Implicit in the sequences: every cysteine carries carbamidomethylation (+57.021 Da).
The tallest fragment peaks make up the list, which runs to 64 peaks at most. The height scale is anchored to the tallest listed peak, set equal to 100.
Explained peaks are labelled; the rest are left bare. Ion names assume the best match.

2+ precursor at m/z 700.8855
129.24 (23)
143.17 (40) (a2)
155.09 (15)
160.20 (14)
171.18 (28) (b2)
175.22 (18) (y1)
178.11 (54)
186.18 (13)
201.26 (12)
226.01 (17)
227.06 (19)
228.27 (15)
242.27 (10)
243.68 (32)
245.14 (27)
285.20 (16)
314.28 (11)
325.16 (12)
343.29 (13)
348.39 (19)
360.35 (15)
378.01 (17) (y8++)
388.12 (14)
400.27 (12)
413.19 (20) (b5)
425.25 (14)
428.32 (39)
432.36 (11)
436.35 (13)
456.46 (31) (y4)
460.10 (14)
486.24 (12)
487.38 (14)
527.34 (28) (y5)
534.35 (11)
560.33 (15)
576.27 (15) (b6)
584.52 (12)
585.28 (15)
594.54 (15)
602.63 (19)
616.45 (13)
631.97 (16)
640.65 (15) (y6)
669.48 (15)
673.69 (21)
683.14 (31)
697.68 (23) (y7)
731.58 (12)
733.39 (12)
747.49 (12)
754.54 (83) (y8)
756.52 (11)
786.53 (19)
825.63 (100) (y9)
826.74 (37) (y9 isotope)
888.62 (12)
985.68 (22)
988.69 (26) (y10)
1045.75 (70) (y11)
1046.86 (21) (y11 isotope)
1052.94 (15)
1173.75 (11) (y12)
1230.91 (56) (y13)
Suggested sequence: AVGQGYAGGLAPLAR - 98%
Chemical formula: C62H101N19O18
Calculated mass: 1399.7572 Da
Mass error: -0.5 ppm
Intensity explained: 45%
Cleavages seen: 11 of 14
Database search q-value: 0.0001
Taxon: Deinococcus radiodurans
Order not fixed by the main ion series: A1-V2, P12-A14

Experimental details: Enzyme used for proteolysis: trypsin. Fragmentation method: HCD. The fragment scans are low resolution (about ±0.5 m/z).